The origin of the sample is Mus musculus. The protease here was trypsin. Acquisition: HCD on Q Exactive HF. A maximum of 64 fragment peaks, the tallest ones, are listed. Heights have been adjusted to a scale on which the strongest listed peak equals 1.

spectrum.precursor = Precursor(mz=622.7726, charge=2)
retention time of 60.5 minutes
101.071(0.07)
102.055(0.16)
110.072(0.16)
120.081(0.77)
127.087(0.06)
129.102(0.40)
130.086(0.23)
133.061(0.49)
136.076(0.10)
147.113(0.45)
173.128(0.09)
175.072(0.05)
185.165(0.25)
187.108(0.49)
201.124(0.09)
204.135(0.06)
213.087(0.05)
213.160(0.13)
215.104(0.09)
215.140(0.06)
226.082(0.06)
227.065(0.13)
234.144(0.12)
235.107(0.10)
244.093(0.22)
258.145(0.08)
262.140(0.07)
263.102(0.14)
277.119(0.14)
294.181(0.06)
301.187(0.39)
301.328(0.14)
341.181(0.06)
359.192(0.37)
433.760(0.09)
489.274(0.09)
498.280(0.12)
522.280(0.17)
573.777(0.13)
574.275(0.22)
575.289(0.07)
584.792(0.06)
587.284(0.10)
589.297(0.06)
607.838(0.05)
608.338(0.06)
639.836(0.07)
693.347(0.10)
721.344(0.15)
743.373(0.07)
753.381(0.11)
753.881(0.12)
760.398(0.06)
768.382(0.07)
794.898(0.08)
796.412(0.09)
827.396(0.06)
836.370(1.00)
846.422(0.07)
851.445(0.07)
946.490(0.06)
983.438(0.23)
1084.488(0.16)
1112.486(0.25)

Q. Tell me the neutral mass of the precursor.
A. Neutral mass: 1243.531 Da; formula: (m/z − 1.00728) × 2.

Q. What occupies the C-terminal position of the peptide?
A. Asparagine, N.

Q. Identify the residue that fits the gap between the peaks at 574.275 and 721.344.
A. A difference of 147.069 is observed; it matches phenylalanine (F), residue mass 147.068.

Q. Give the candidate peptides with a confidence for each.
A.
  RMAGSAFDFEN (very high, 99%)

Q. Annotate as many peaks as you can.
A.
| m/z | ion |
|---|---|
| 133.061 | y1 +N |
| 574.275 | b6 |
| 721.344 | b7 +F |
| 836.370 | b8 +D |
| 983.438 | b9 +F |
| 1112.486 | b10 +E |
| 244.093 | y2-H2O |
| 693.347 | a7 |
| 1084.488 | a10 |
| 102.055 | Imm-E |
| 120.081 | Imm-F |

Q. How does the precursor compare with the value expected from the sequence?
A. Referenced to the computed m/z of 622.7719, the error is +1.2 ppm.

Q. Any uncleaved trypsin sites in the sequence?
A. 1 found, after R1.